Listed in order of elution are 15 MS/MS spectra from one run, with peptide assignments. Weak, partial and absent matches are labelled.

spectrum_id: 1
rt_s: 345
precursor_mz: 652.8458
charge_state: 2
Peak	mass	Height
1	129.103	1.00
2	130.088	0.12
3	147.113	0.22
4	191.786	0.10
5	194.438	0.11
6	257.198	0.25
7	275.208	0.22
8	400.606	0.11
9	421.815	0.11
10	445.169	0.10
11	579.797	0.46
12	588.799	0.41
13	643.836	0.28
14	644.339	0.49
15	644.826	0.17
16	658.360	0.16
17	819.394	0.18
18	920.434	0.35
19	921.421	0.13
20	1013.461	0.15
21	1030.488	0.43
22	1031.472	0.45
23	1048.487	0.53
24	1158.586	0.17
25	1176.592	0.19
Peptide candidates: unknown

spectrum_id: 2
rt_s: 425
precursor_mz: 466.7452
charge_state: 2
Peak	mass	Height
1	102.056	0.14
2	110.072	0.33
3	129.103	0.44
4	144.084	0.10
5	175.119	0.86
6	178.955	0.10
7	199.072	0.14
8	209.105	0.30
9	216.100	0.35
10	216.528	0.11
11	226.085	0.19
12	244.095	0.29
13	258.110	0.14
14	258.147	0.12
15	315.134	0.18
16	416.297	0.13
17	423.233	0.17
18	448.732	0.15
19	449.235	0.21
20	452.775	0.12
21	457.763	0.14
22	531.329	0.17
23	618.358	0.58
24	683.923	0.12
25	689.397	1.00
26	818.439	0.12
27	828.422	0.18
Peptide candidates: unknown

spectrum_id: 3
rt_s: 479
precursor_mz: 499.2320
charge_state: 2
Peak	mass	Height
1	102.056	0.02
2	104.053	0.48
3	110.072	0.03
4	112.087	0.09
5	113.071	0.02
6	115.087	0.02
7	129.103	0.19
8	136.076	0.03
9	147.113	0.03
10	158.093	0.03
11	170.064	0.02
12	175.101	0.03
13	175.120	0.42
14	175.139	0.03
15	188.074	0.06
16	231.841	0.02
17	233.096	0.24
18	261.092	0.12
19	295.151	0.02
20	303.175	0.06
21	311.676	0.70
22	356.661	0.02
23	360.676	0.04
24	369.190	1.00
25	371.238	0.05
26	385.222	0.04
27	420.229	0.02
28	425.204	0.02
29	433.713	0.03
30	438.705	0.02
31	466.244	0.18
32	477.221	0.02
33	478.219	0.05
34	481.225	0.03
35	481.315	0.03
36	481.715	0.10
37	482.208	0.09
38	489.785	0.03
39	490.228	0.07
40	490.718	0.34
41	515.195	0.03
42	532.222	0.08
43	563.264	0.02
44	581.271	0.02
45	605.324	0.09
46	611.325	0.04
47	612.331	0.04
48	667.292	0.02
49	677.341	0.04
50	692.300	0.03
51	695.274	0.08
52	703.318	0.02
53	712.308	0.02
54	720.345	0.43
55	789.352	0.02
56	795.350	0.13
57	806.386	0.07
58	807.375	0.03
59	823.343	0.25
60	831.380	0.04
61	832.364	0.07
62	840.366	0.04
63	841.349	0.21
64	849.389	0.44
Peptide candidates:
* MEDRYQR	95%
Monoisotopic mass: 996.4447 Da; Bonds covered: 6 of 6; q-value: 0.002; Protein match: GTP 3',8-cyclase (moaA, A0A6N7IQ48); Stretches of unproven order: none
Explained peaks:
175.120	y1
303.175	y2
466.244	y3
311.676	y4^2
369.190	y5^2
433.713	y6^2
261.092	b2
532.222	b4
823.343	b6
158.093	y1-NH3
605.324	y4-NH3
720.345	y5-NH3
360.676	y5-NH3^2
849.389	y6-NH3
515.195	b4-NH3
233.096	a2
795.350	a6
490.228	precursor-H2O^2
490.718	precursor-NH3^2
563.264	internal-DRYQ
102.056	imm(E)
104.053	imm(M)
112.087	imm(R-NH3)
136.076	imm(Y)

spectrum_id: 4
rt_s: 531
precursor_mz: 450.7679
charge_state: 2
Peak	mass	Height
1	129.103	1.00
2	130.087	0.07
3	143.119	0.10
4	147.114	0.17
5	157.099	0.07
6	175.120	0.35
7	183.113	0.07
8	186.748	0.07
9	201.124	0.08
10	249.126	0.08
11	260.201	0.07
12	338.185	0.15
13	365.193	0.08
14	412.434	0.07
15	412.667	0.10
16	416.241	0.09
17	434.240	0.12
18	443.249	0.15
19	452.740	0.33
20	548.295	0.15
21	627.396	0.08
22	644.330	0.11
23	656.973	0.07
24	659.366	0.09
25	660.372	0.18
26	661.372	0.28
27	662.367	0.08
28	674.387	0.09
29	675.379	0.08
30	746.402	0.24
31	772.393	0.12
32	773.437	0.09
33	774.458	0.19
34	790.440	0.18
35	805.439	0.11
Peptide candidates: no confident match

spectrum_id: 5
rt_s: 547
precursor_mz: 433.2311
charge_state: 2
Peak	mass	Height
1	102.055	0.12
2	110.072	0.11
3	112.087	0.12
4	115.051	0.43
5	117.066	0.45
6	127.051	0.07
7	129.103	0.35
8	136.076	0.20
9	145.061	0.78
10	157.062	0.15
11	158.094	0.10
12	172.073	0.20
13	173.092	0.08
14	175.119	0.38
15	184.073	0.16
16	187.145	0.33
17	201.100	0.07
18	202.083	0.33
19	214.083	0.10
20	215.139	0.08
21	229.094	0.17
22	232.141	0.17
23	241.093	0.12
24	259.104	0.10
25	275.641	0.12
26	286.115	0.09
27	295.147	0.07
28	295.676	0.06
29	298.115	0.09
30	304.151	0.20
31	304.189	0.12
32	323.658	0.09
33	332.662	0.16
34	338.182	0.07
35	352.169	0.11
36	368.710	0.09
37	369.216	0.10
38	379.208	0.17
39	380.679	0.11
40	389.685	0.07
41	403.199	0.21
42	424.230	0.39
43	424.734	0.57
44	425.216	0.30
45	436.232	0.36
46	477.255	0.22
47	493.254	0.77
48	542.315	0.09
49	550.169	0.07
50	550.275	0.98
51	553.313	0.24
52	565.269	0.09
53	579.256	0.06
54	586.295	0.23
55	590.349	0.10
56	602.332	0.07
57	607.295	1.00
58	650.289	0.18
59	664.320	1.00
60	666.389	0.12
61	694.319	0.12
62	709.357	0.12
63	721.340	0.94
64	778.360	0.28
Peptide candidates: unidentified

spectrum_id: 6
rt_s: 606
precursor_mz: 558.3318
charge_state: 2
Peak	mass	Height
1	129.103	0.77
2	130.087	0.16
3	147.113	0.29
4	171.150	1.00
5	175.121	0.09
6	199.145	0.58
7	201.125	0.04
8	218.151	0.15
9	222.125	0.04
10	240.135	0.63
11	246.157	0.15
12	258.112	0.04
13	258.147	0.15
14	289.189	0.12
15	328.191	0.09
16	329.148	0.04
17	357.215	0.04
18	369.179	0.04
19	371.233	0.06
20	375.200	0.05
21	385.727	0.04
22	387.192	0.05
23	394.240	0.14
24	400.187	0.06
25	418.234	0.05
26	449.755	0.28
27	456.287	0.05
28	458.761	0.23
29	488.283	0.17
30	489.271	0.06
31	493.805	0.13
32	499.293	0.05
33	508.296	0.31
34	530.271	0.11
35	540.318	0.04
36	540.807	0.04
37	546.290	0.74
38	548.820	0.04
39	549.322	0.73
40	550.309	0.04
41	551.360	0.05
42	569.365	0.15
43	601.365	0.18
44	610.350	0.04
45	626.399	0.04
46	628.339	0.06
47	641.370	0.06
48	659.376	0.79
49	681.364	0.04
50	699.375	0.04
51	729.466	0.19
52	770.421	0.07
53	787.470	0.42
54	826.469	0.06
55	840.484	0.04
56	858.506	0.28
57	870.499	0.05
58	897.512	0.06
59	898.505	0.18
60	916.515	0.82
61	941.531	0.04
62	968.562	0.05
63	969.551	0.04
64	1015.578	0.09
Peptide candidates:
* EKEKLLEAR	90%
Monoisotopic mass: 1114.6346 Da; Bonds covered: 8 of 8; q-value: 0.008; Protein match: PAS domain S-box-containing protein (SAMN02745219_00425, A0A1M6BKA0); Stretches of unproven order: none
Explained peaks:
175.121	y1
246.157	y2
375.200	y3
488.283	y4
601.365	y5
729.466	y6
858.506	y7
493.805	y8^2
258.147	b2
387.192	b3
371.233	b6^2
870.499	b7
941.531	b8
840.484	y7-H2O
240.135	b2-H2O
369.179	b3-H2O
610.350	b5-H2O
549.322	precursor-H2O^2
Looks chimeric with: VVEKIGAEAAK, charge 2, m/z 557.83; its peaks: y1 147.113, b2 199.145, y2 218.151, y3 289.189, b3 328.191, y4 418.234, b4 456.287, y5 489.271, y6 546.290, b5 569.365, y7 659.376, y8 787.470, b8 826.469, b9 897.512, y9 916.515, y10 1015.578

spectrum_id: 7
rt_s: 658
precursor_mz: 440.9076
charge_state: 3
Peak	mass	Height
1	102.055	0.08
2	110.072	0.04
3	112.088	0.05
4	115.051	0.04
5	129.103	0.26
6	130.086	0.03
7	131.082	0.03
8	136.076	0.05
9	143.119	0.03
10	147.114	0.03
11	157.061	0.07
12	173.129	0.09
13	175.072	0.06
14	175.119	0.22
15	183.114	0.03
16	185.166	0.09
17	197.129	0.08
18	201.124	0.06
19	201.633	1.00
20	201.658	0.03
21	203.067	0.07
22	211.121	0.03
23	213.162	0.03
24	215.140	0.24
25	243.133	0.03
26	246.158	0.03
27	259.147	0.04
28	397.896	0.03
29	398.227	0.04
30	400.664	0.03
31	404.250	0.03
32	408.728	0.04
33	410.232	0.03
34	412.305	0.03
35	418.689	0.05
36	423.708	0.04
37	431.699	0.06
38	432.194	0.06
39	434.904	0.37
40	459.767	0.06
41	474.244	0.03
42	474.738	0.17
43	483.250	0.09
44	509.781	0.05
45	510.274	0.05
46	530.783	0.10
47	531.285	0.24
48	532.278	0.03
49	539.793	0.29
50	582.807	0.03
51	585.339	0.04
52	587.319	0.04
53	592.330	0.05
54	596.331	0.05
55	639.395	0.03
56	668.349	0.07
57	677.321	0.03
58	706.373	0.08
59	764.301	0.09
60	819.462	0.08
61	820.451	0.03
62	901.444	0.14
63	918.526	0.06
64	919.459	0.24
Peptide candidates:
* SDTVVLNSTKEK	95%
Monoisotopic mass: 1319.6933 Da; Bonds covered: 7 of 11; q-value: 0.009; Protein match: Elongation factor G (SAMN02745219_00901, A0A1M6DGA6); Stretches of unproven order: S1-D2, T3-V4, S8-T9, K10-E11
Explained peaks:
147.114	y1
404.250	y3
592.330	y5
706.373	y6
819.462	y7
410.232	y7^2
918.526	y8
459.767	y8^2
203.067	b2
129.103	y1-H2O
130.086	y1-NH3
175.072	a2
434.904	precursor-H2O^3
102.055	imm(E)

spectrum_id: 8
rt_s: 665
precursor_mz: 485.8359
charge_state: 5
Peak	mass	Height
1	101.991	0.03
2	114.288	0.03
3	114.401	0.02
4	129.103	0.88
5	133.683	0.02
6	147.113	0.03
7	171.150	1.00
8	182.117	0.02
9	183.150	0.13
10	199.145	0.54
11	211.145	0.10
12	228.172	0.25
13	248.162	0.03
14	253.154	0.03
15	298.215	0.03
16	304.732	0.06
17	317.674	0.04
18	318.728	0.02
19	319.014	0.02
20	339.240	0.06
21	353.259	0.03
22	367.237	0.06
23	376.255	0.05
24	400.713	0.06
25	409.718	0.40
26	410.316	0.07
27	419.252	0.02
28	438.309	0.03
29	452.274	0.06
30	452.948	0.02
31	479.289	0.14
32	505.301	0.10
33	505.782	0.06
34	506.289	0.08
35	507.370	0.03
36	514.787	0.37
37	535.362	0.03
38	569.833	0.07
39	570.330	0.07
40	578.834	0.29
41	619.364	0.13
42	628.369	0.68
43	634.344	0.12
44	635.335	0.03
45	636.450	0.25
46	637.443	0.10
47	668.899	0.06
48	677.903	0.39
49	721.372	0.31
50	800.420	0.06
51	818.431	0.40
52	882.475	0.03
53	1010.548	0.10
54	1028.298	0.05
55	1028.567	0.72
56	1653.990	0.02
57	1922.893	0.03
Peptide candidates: unidentified
Some peaks fit a peptide that may have been co-isolated: VVVKPLPSEEKTK, charge 3, m/z 485.29; its peaks: y1 147.113, b2 199.145, y2 248.162, b3 298.215, y3 376.255, y4 505.301, y5 634.344, y6 721.372, y9 1028.567

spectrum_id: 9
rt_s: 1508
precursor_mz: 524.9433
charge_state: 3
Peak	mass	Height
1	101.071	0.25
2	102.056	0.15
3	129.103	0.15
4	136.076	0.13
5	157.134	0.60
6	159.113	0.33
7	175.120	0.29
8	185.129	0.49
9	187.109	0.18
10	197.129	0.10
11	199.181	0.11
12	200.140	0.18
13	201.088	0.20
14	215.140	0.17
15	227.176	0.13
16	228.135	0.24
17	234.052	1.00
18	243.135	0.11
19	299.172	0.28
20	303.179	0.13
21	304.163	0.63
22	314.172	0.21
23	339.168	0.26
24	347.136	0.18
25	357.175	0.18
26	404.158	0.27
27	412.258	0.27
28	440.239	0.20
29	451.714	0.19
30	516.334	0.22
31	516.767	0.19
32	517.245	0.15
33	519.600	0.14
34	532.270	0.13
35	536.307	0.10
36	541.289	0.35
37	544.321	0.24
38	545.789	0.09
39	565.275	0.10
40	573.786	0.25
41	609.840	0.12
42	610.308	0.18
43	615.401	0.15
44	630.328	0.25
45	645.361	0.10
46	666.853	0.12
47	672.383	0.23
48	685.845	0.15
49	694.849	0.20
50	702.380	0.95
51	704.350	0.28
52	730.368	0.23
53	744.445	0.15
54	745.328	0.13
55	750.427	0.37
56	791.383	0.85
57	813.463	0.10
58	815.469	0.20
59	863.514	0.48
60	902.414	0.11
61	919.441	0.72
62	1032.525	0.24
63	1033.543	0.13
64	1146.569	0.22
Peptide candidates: not identified

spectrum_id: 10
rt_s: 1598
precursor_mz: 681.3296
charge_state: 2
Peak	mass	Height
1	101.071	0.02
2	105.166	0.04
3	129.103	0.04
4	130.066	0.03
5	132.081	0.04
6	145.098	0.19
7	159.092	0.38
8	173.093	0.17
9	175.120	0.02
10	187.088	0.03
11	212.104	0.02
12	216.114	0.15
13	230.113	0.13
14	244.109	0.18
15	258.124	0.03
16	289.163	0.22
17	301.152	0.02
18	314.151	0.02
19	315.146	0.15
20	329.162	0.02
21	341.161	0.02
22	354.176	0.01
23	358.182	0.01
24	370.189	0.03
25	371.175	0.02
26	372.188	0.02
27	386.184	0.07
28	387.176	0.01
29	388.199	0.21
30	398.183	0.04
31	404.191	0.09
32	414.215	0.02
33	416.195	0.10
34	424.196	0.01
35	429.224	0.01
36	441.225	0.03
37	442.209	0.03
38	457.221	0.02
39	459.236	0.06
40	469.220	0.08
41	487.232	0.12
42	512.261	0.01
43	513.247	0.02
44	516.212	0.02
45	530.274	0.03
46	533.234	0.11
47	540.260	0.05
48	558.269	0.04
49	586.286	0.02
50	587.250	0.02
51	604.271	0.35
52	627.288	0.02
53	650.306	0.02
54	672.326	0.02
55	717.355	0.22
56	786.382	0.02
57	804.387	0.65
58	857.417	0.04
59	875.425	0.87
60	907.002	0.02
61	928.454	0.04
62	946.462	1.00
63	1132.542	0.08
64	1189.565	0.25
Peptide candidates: none found

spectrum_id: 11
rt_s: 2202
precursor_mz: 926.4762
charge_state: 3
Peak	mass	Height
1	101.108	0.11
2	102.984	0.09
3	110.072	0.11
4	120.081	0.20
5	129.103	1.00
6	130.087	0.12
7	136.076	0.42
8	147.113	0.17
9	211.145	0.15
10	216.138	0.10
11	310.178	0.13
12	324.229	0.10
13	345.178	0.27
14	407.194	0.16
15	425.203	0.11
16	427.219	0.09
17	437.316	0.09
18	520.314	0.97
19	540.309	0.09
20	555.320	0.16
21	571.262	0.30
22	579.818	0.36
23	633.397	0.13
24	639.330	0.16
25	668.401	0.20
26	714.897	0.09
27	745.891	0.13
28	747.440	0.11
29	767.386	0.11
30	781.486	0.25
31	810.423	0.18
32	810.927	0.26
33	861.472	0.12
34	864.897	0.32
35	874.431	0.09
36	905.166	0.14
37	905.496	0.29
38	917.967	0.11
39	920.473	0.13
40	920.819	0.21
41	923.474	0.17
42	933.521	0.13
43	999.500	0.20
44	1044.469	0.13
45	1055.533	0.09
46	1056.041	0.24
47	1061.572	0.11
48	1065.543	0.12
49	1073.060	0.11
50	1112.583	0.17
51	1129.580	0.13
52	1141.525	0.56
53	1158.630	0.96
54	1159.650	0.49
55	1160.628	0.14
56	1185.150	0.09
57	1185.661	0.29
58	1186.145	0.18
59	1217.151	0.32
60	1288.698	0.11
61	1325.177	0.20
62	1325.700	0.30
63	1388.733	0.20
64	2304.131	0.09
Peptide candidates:
* KSEPVVVFM(+15.99)ADK(+42.01)TEPGAWNLPLYK	90%
Monoisotopic mass: 2776.4146 Da; Bonds covered: 13 of 23; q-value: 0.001; Protein match: Fructose-1,6-bisphosphate aldolase/phosphatase (fbp, A0A6N7INP3); Stretches of unproven order: P4-K12, G16-A17, P21-L22
Explained peaks:
147.113	y1
310.178	y2
520.314	y4
633.397	y5
747.440	y6
933.521	y7
1061.572	y9
1158.630	y10
579.818	y10^2
1388.733	y12
1217.151	y21^2
1325.177	y23^2
216.138	b2
345.178	b3
745.891	b13^2
1129.580	b20^2
129.103	y1-H2O
130.087	y1-NH3
425.203	b4-NH3
101.108	a1
920.473	precursor-H2O^3
920.819	precursor-NH3^3
211.145	internal-LP
324.229	internal-LPL
639.330	internal-PGAWNL
120.081	imm(F)
136.076	imm(Y)

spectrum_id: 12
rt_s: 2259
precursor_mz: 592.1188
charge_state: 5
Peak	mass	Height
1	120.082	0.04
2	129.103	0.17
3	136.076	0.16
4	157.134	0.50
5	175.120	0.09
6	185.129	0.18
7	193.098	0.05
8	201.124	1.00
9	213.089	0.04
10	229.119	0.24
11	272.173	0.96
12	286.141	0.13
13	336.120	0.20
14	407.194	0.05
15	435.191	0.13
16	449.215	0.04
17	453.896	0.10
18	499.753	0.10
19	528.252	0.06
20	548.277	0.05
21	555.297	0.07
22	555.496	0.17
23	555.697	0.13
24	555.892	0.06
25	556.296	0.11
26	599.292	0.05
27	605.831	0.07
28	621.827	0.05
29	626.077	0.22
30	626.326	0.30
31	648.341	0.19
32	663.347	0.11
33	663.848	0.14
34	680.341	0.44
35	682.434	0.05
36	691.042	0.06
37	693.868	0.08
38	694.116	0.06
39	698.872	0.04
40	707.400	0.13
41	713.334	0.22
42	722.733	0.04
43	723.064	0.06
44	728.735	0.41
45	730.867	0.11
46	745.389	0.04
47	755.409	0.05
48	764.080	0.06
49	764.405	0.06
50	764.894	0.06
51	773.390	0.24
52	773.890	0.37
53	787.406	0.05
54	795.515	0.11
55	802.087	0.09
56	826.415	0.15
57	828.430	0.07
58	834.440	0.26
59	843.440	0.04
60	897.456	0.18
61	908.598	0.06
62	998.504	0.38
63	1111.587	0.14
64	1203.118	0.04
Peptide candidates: not identified
Some peaks fit a peptide that may have been co-isolated: DLGYDVITAINATHDR, charge 3, m/z 591.97; its peaks: y1 175.120, b2 229.119, b3 286.141, y4 528.252, y5 599.292, y6 713.334, y7 826.415, y8 897.456, y9 998.504, y10 1111.587

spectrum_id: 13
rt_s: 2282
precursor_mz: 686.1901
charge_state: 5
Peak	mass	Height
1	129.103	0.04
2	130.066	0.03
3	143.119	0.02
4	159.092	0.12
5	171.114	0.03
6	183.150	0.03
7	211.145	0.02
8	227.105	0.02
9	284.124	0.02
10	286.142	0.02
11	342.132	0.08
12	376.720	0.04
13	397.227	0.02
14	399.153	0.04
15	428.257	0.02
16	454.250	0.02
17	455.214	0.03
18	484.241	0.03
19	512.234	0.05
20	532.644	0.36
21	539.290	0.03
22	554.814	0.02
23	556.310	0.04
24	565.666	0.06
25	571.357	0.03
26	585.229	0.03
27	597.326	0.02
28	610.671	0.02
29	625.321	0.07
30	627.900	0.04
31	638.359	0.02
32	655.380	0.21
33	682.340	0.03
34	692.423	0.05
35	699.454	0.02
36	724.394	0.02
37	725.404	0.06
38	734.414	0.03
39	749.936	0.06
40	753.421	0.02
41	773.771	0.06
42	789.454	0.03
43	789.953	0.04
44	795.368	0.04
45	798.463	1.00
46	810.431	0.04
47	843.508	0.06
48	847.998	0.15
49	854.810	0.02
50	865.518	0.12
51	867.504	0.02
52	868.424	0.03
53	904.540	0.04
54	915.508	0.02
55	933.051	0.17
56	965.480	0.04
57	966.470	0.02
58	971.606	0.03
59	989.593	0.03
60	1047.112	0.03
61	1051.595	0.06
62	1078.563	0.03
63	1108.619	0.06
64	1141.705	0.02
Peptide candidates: no confident match

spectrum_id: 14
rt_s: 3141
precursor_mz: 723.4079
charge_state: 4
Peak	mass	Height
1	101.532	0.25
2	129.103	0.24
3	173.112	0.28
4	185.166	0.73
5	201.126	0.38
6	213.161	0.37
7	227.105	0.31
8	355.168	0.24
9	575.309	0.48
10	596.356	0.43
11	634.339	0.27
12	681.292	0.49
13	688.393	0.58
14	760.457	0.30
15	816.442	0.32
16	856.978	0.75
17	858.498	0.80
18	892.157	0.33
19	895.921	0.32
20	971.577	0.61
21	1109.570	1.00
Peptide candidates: none found

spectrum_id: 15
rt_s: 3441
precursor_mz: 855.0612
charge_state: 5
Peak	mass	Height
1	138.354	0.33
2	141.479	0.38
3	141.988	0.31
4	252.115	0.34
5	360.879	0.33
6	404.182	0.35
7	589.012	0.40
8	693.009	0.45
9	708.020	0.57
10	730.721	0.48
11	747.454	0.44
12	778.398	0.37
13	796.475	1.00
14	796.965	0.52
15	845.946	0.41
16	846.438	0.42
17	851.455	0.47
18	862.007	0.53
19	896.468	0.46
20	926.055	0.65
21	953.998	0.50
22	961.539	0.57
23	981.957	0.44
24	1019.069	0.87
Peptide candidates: unknown

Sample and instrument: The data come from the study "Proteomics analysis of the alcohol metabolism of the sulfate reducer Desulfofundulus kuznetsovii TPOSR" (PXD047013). Derived from Desulfofundulus sp. TPOSR. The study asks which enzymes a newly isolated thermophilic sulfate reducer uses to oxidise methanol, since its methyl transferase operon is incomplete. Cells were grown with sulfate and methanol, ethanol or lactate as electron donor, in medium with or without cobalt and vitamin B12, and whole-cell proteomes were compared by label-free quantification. Recorded for this sample: strain: TPOSR (DSM 110707); genome: GCF_011393055.1; material: cells; treatment: lactate (20 mM) as electron donor; time: mid-exponential phase. Proteins were subjected to digestion with trypsin. Instrument: Orbitrap Exploris 480 (fragmentation by HCD).